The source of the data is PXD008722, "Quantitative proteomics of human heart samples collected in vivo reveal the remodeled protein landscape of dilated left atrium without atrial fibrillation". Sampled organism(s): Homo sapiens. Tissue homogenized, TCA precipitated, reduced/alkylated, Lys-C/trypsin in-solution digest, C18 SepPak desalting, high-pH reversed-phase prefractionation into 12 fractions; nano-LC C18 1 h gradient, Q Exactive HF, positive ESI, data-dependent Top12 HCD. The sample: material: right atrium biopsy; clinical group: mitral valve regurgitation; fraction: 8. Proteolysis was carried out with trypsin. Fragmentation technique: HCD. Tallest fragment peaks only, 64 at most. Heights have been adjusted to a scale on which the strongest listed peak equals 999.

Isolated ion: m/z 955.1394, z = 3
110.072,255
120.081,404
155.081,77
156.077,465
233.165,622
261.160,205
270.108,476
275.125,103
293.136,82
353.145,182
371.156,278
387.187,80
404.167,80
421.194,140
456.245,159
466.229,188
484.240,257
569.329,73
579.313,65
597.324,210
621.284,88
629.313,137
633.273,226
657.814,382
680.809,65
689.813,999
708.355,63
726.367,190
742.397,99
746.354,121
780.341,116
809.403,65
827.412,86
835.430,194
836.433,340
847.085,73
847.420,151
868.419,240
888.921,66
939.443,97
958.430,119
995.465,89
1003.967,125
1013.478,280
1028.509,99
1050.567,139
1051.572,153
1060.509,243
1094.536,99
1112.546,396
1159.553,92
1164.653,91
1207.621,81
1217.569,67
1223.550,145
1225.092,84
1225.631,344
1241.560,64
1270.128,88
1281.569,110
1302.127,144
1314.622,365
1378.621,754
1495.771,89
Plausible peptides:
1) IFPGDTILETGEVIPPM[+15.9949]KEFPDQHH: 99%
Modified residues: oxidation on M17 | Formula: C130H195N31O40S | Calculated mass: 2862.3898 Da | Error: +2.3 ppm | Backbone bonds with an ion: 14 of 24 | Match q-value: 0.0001 | From protein: NADH dehydrogenase [ubiquinone] 1 beta subcomplex subunit 6 (NDUFB6, O95139) | Residues: 104-128 | Stretches of unproven order: I1-F2, P3-G4, D5-I7, G11-V13, P16-E19, P21-D22
Fragment ions: 110.07 (Imm-H), 120.08 (Imm-F), 155.08 (internal PG), 156.08 (y1), 233.17 (a2), 261.16 (b2), 270.11 (internal PGD), 275.13 (y2-H2O), 293.14 (y2), 371.16 (internal PGDT), 387.19 (internal GDTI), 404.17 (y3-NH3), 421.19 (y3), 484.24 (internal PGDTI), 597.32 (internal PGDTIL), 633.27 (y5), 657.81 (y11-CH4SO^2), 680.81 (y11-H2O^2), 689.81 (y11^2), 746.35 (y12^2), 780.34 (y6), 868.42 (y23^3), 888.92 (y15^2), 939.44 (y16^2), 1003.97 (y17^2), 1028.51 (y18-CH4SO^2), 1060.51 (y18^2), 1217.57 (y10-CH4SO), 1225.09 (y21^2), 1270.13 (y23-CH4SO^2), 1281.57 (y10), 1302.13 (y23^2), 1314.62 (y11-CH4SO), 1378.62 (y11)